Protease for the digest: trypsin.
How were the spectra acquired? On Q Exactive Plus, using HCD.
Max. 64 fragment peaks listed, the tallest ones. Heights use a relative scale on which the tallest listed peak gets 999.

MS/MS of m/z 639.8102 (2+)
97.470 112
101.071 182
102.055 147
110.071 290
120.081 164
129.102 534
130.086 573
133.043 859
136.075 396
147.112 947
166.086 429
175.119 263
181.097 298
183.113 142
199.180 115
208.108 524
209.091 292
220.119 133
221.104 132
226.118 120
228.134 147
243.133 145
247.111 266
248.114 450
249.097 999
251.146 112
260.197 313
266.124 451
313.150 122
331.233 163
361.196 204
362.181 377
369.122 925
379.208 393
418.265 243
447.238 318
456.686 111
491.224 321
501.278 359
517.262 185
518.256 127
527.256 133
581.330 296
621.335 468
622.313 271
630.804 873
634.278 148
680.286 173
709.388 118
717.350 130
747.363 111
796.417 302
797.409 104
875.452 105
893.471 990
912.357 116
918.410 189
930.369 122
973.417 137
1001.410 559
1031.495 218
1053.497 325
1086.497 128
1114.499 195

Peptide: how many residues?
It contains 11 residues.

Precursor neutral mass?
1277.606 Da, obtained as 2 × (m/z − 1.00728).

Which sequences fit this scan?
QPC[+57.0215]PSQYSAIK, probability 99%

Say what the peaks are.
  101.071 a1
  129.102 y1-18
  130.086 y1-17
  133.043 immonium C(cam)
  136.075 immonium Y
  147.112 y1
  208.108 b2-18
  209.091 b2-17
  226.118 b2
  260.197 y2
  313.150 int PSQ
  331.233 y3
  369.122 b3-17
  418.265 y4
  447.238 y8(2+)
  527.256 y9(2+)
  581.330 y5
  630.804 parent-18(2+)
  634.278 int PSQYSA
  680.286 b6-18
  709.388 y6
  796.417 y7
  875.452 y8-18
  893.471 y8
  930.369 b8-18
  1001.410 b9-18
  1053.497 y9
  1114.499 b10-18